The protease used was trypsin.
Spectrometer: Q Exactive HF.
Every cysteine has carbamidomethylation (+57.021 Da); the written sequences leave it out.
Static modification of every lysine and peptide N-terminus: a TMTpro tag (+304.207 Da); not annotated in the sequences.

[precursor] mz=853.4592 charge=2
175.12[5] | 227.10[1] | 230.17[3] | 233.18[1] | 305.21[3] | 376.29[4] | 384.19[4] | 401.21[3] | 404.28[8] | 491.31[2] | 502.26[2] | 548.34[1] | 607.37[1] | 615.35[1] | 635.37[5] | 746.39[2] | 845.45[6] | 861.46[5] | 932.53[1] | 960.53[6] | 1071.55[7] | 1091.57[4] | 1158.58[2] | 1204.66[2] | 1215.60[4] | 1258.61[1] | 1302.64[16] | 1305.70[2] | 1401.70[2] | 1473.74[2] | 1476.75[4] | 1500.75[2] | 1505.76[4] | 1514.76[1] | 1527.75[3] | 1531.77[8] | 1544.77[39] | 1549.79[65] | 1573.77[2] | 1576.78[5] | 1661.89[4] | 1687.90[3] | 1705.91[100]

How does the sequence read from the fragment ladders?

The precursor appears at m/z 853.4592 with charge 2+; its neutral mass is 1704.904 Da.

y ions read from the C-terminal end; the starting point is water plus a proton (19.018):
y1 175.12: +156.10 = R
y3 401.21: +226.09 = tentatively E + P, order unknown
y4 502.26: +101.05 = T
y5 615.35: +113.09 = L/I
y6 746.39: +131.04 = M
y7 845.45: +99.06 = V
y9 1071.55: +226.10 = tentatively E + P, order unknown
y10 1158.58: +87.03 = S
y11 1215.60: +57.02 = G
y12 1302.64: +87.04 = S
Mass difference, last y ion to MH+: 403.27 = V with the terminal +304.21

b ladder, starting at 1.007 for a proton, read from the N-terminus:
b1 404.28: +403.27 = V with the terminal +304.21
b2 491.31: +87.03 = S
b3 548.34: +57.03 = G
b4 635.37: +87.03 = S
b6 861.46: +226.09 = tentatively E + P, order unknown
b7 960.53: +99.07 = V
b8 1091.57: +131.04 = M
b9 1204.66: +113.09 = L/I
b10 1305.70: +101.04 = T
MH+ minus water minus the last b ion: 382.20 = a stretch that the mass alone does not identify

From these steps alone: VSGS<gap 226.09>VMLT<gap 226.09>R. L = Leu or Ile.

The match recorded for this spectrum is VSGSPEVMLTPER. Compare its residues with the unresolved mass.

226.09 = PE (calculated 226.095)
226.09 = PE (calculated 226.095)
The peptide's calculated mass is 1704.904 Da.

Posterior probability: 99%
Fragment assignments:
175.12 y1
305.21 whole tag
376.29 a1
384.19 y3-NH3
401.21 y3
404.28 b1
491.31 b2
502.26 y4
548.34 b3
607.37 a4
615.35 y5
635.37 b4
746.39 y6
845.45 y7
861.46 b6
932.53 a7
960.53 b7
1071.55 y9
1091.57 b8
1158.58 y10
1204.66 b9
1215.60 y11
1302.64 y12
1305.70 b10
1705.91 p